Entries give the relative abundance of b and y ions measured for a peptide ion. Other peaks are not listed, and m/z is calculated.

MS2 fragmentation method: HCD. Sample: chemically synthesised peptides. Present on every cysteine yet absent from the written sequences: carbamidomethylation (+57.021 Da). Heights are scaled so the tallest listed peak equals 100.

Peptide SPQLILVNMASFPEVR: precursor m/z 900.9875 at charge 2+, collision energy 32
BEGIN PEAKS
• 175.119 [19] y1
• 274.187 [16] y2
• 313.151 [22] b3
• 426.235 [54] b4
• 500.283 [27] y4
• 539.319 [32] b5
• 647.351 [15] y5
• 652.403 [16] b6
• 734.383 [22] y6
• 751.471 [8] b7
• 805.420 [21] y7
• 936.461 [17] y8
• 1050.504 [76] y9
• 1149.572 [66] y10
• 1262.656 [100] y11
• 1375.740 [55] y12
• 1488.824 [20] y13
END PEAKS

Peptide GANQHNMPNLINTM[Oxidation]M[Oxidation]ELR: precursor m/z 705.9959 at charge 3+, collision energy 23
BEGIN PEAKS
• 175.119 [10] y1
• 288.203 [4] y2
• 406.686 [5] y6^2+
• 463.707 [18] y7^2+
• 482.706 [22] b9^2+
• 520.249 [22] y8^2+
• 539.248 [88] b10^2+
• 564.281 [6] y4
• 576.791 [6] y9^2+
• 595.790 [42] b11^2+
• 652.812 [5] b12^2+
• 682.339 [17] y11^2+
• 703.336 [5] b13^2+
• 711.316 [5] y5
• 753.310 [18] b7
• 812.364 [24] y6
• 926.407 [100] y7
• 964.405 [13] b9
• 1039.491 [23] y8
• 1077.489 [24] b10
• 1190.573 [12] b11
END PEAKS

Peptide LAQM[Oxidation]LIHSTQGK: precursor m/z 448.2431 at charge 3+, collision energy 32
BEGIN PEAKS
• 147.113 [19] y1
• 185.128 [43] b2
• 204.134 [52] y2
• 313.187 [6] b3
• 329.169 [31] y6^2+
• 332.193 [15] y3
• 385.711 [13] y7^2+
• 412.228 [1] b7^2+
• 433.241 [29] y4
• 442.253 [12] y8^2+
• 455.744 [1] b8^2+
• 460.222 [22] b4
• 515.771 [35] y9^2+
• 520.273 [77] y5
• 573.307 [7] b5
• 579.800 [12] y10^2+
• 598.808 [3] b11^2+
• 615.319 [42] y11^2+
• 657.331 [100] y6
• 770.416 [35] y7
• 883.500 [26] y8
• 1030.535 [11] y9
END PEAKS

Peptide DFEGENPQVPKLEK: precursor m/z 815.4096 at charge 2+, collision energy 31
BEGIN PEAKS
• 147.113 [9] y1
• 263.103 [32] b2
• 276.155 [8] y2
• 389.239 [12] y3
• 392.145 [13] b3
• 449.167 [8] b4
• 469.787 [9] y8^2+
• 517.334 [3] y4
• 526.809 [6] y9^2+
• 578.209 [10] b5
• 614.387 [100] y5
• 619.841 [7] y11^2+
• 684.362 [7] y12^2+
• 692.252 [9] b6
• 713.456 [14] y6
• 742.357 [1] b13^2+
• 757.896 [8] y13^2+
• 789.305 [1] b7
• 841.514 [5] y7
• 938.567 [65] y8
• 1016.432 [9] b9
• 1052.610 [20] y9
• 1113.485 [1] b10
• 1181.652 [4] y10
• 1238.674 [14] y11
• 1367.717 [5] y12
• 1483.706 [2] b13
END PEAKS

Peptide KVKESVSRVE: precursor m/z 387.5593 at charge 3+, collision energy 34
BEGIN PEAKS
• 148.060 [27] y1
• 403.230 [12] y3
• 467.254 [15] y8^2+
• 490.262 [100] y4
• 516.788 [12] y9^2+
• 589.330 [18] y5
• 676.362 [16] y6
• 805.405 [21] y7
END PEAKS

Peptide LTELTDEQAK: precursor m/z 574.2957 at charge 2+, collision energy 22
BEGIN PEAKS
• 147.113 [21] y1
• 215.139 [76] b2
• 344.182 [32] b3
• 457.266 [21] b4
• 467.230 [20] y8^2+
• 517.754 [40] y9^2+
• 590.278 [27] y5
• 691.326 [83] y6
• 802.383 [18] b7
• 804.410 [100] y7
• 933.452 [88] y8
• 1034.500 [23] y9
END PEAKS

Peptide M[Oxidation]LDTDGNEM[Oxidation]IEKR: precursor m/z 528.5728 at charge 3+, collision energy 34
BEGIN PEAKS
• 152.111 [3] y2^2+
• 175.119 [71] y1
• 261.127 [33] b2
• 273.174 [3] y4^2+
• 303.214 [100] y2
• 346.692 [14] y5^2+
• 376.154 [15] b3
• 411.213 [11] y6^2+
• 432.257 [76] y3
• 468.234 [12] y7^2+
• 477.201 [7] b4
• 496.745 [64] y8^2+
• 545.341 [79] y4
• 554.259 [46] y9^2+
• 604.782 [43] y10^2+
• 649.250 [2] b6
• 662.296 [50] y11^2+
• 692.376 [40] y5
• 718.838 [7] y12^2+
• 821.419 [25] y6
• 935.461 [10] y7
• 992.483 [18] y8
• 1107.510 [15] y9
END PEAKS

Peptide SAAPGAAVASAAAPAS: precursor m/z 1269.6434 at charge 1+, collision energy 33
BEGIN PEAKS
• 159.076 [7] b2
• 177.087 [1] y2
• 230.114 [18] b3
• 274.140 [53] y3
• 327.166 [17] b4
• 345.177 [11] y4
• 384.188 [17] b5
• 416.214 [1] y5
• 455.225 [48] b6
• 487.251 [3] y6
• 526.262 [85] b7
• 625.330 [100] b8
• 696.367 [90] b9
• 783.400 [19] b10
• 854.437 [20] b11
• 925.474 [19] b12
• 996.511 [6] b13
• 1040.537 [2] y13
END PEAKS

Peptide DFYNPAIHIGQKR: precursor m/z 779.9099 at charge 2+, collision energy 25
BEGIN PEAKS
• 175.119 [22] y1
• 263.103 [28] b2
• 303.214 [3] y2
• 426.166 [25] b3
• 431.272 [3] y3
• 488.294 [27] y4
• 510.309 [63] y9^2+
• 540.209 [17] b4
• 567.331 [41] y10^2+
• 601.378 [16] y5
• 637.262 [3] b5
• 648.862 [49] y11^2+
• 708.299 [16] b6
• 722.396 [50] y12^2+
• 738.437 [79] y6
• 821.383 [13] b7
• 851.521 [19] y7
• 922.558 [9] y8
• 958.442 [12] b8
• 1019.611 [100] y9
• 1071.526 [13] b9
• 1133.654 [17] y10
• 1256.606 [3] b11
• 1296.717 [4] y11
• 1384.701 [16] b12
END PEAKS

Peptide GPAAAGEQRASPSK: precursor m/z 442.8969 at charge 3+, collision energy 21
BEGIN PEAKS
• 155.081 [24] b2
• 226.119 [21] b3
• 297.156 [13] b4
• 331.198 [3] y3
• 368.193 [8] b5
• 387.217 [8] y7^2+
• 480.249 [33] y9^2+
• 515.767 [63] y10^2+
• 551.286 [67] y11^2+
• 554.257 [2] b7
• 586.805 [100] y12^2+
END PEAKS

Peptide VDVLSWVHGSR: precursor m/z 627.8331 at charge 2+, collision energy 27
BEGIN PEAKS
• 175.119 [7] y1
• 215.103 [23] b2
• 262.151 [4] y2
• 314.171 [62] b3
• 319.172 [27] y3
• 371.193 [7] y6^2+
• 414.709 [14] y7^2+
• 427.255 [8] b4
• 456.231 [44] y4
• 471.251 [30] y8^2+
• 514.287 [25] b5
• 520.785 [45] y9^2+
• 555.300 [38] y5
• 578.299 [24] y10^2+
• 700.366 [7] b6
• 741.379 [45] y6
• 799.435 [4] b7
• 828.411 [100] y7
• 936.494 [8] b8
• 941.495 [43] y8
• 1040.564 [12] y9
• 1155.591 [3] y10
END PEAKS

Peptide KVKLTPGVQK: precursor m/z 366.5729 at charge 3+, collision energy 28
BEGIN PEAKS
• 147.113 [21] y1
• 228.171 [7] b2
• 264.661 [80] y5^2+
• 275.171 [14] y2
• 356.266 [5] b3
• 362.739 [3] b7^2+
• 374.240 [9] y3
• 431.261 [49] y4
• 435.774 [7] y8^2+
• 485.308 [9] y9^2+
• 528.314 [100] y5
• 570.397 [10] b5
• 629.362 [5] y6
• 724.472 [5] b7
• 742.446 [7] y7
END PEAKS

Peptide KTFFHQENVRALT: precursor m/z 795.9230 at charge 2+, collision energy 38
BEGIN PEAKS
• 120.066 [16] y1
• 230.150 [11] b2
• 377.218 [9] b3
• 460.288 [14] y4
• 524.287 [8] b4
• 534.283 [47] y9^2+
• 559.356 [13] y5
• 566.283 [7] b9^2+
• 644.333 [6] b10^2+
• 661.346 [17] b5
• 673.399 [37] y6
• 681.352 [10] y11^2+
• 802.442 [55] y7
• 930.500 [89] y8
• 1032.490 [9] b8
• 1067.559 [100] y9
• 1214.628 [41] y10
• 1361.696 [10] y11
END PEAKS

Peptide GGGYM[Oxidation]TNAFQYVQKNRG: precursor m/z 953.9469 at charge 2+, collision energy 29
BEGIN PEAKS
• 232.140 [21] y2
• 346.183 [39] y3
• 474.278 [70] y4
• 482.170 [20] b5
• 602.337 [81] y5
• 701.405 [53] y6
• 786.883 [33] y13^2+
• 864.469 [100] y7
• 868.415 [24] y14^2+
• 992.527 [70] y8
• 1139.596 [92] y9
• 1210.633 [66] y10
• 1324.676 [79] y11
• 1425.723 [73] y12
END PEAKS